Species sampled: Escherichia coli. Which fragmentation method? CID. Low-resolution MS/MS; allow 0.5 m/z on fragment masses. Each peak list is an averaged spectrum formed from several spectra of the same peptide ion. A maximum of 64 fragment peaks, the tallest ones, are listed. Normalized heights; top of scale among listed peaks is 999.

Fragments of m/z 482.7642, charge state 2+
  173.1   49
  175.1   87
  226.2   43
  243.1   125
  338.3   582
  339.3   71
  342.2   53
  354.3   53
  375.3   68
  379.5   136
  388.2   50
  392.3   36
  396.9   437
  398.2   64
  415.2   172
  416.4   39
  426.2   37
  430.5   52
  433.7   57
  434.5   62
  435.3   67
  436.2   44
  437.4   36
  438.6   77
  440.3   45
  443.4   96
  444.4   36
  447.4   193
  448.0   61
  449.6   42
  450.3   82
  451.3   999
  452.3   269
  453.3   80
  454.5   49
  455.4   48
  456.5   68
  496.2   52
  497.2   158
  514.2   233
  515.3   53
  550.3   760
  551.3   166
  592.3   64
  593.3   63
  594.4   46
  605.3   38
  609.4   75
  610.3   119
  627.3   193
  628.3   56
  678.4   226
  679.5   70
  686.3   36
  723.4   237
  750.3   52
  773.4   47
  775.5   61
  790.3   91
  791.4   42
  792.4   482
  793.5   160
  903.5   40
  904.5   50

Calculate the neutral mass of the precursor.
With 1.00728 as the proton mass, (m/z − 1.00728) × 2 = 963.514 Da.

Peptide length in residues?
Peptide length = 8 residues.

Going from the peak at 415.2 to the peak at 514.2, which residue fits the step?
gap=99.0; residue=valine (V); residue mass=99.1

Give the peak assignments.
b2 173.1
y1 175.1
y2 338.3
y6++ 396.9
b4-NH3 398.2
b4 415.2
b4 isotope 416.4
y7++ 447.4
y3 451.3
y3 isotope 452.3
b5-H2O 496.2
b5-NH3 497.2
b5 514.2
b5 isotope 515.3
y4 550.3
y4 isotope 551.3
b6-H2O 609.4
b6-NH3 610.3
b6 627.3
b6 isotope 628.3
y5 678.4
y5 isotope 679.5
b7-NH3 773.4
b7 790.3
b7 isotope 791.4
y6 792.4
y6 isotope 793.5

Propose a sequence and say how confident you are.
ATNQVIYR
Probability: 99%

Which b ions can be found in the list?
b2, b4, b5, b6 and b7.